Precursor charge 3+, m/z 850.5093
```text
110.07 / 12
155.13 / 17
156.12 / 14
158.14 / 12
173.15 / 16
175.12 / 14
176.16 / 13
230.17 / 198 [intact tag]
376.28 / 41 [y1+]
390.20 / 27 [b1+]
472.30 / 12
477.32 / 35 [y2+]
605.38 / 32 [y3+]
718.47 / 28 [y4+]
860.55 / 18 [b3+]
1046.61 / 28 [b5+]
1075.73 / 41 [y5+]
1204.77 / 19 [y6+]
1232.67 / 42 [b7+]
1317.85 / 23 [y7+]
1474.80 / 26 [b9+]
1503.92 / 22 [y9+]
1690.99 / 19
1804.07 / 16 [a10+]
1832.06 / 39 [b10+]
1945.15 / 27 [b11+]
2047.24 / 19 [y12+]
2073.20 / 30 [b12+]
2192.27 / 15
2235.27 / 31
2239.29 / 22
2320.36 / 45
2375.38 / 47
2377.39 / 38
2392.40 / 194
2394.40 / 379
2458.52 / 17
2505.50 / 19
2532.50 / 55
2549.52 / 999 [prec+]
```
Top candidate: (tmt)-C(cam)LK(tmt)GEGEIEK(tmt)LQTK(tmt) (prob. 0.99)
PTMs: a TMT 6/10/11-plex tag on the N-terminus, carbamidomethylation on C1, a TMT 6/10/11-plex tag on K3, a TMT 6/10/11-plex tag on K10 and a TMT 6/10/11-plex tag on K14
Mass error: -0.4 ppm
Explained intensity: 63%
Backbone bonds with an ion: 11 of 13
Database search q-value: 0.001
Protein: Early endosome antigen 1 (EEA1, Q15075)
Protein positions: 1299-1312
Organism: Homo sapiens
Observed mass: 2548.506 Da
Residues the ladder does not order: G4-E5, G6-E7

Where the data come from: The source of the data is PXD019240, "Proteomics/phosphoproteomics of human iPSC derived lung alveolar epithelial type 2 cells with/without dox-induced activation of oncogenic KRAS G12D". Organism of origin: Homo sapiens. Protease for the digest: trypsin. MS instrument: Q Exactive HF-X. Fragments with a clear isotope pattern were recalculated as singly charged ions.